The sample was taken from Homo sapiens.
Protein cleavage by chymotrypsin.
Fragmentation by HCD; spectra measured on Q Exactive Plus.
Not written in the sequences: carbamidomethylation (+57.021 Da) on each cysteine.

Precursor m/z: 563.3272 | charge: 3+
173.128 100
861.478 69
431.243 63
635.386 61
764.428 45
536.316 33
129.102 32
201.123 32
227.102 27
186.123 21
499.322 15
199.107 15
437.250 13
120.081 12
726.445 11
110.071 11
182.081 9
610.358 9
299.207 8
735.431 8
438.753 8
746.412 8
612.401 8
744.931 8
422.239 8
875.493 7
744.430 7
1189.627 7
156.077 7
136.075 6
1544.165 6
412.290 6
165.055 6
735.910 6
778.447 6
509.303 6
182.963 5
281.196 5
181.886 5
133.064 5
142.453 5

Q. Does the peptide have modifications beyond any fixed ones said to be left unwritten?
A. No, none to report.

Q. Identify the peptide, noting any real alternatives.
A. SLGKIINTPEVVRVY (99%)

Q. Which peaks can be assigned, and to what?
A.
182.081: y1
437.250: y3
536.316: y4
635.386: y5
764.428: y6
861.478: y7
431.243: y7^2
744.430: y13^2
201.123: b2
499.322: b5
612.401: b6
726.445: b7
746.412: y6-18
422.239: y7-18^2
735.431: y13-18^2
735.910: y13-17^2
173.128: a2
186.123: int. GK
199.107: int. TP
227.102: int. PE
299.207: int. LGK
412.290: int. LGKI
136.075: immonium Y
744.931: y13^2 iso1

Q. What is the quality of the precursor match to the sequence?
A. The m/z should be 563.3296 in theory, so the error is -4.2 ppm.

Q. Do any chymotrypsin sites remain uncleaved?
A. Missed after L2; count 1.

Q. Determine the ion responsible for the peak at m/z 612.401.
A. The peak at m/z 612.401 is the ion b6, which here means the first 6 residues (SLGKII), charge 1+.

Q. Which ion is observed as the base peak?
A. What appears at m/z 173.128 is a2, namely the first 2 residues (SL), charge 1+, minus CO.